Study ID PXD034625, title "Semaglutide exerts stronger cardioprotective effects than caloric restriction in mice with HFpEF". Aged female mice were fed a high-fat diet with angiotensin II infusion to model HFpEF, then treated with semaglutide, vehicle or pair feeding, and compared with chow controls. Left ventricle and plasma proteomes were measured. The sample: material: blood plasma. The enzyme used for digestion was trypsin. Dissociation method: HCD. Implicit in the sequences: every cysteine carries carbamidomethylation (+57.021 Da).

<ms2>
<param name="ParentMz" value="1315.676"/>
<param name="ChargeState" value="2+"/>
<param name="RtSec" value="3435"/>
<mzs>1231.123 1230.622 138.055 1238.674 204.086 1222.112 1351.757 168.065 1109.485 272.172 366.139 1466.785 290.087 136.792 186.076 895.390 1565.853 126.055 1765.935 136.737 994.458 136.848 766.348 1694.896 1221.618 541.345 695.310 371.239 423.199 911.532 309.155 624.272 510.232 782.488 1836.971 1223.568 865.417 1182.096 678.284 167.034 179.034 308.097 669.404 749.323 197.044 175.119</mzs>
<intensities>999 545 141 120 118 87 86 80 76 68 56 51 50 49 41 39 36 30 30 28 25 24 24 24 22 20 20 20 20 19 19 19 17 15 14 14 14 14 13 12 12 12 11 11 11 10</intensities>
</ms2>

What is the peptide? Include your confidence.
AVPPNNSNAAEVDLPTEELQGLVPR
Assignment confidence: high

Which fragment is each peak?
mz,ion
175.119,y1
272.172,y2
371.239,y3
541.345,y5
669.404,y6
782.488,y7
911.532,y8
1238.674,y11
1351.757,y12
1466.785,y13
1565.853,y14
1694.896,y15
1765.935,y16
1836.971,y17
1182.096,y22++
1230.622,y23++
865.417,b9
1221.618,y23-H2O++
1222.112,y23-NH3++
309.155,PPN internal
423.199,PPNN internal
510.232,PPNNS internal
624.272,PPNNSN internal
1231.123,y23++ 13C

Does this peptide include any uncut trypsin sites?
Missed cleavages: none.

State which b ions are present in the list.
b9.

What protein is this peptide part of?
Coagulation factor XIII A chain (F13a1, Q8BH61), residues 14 to 38.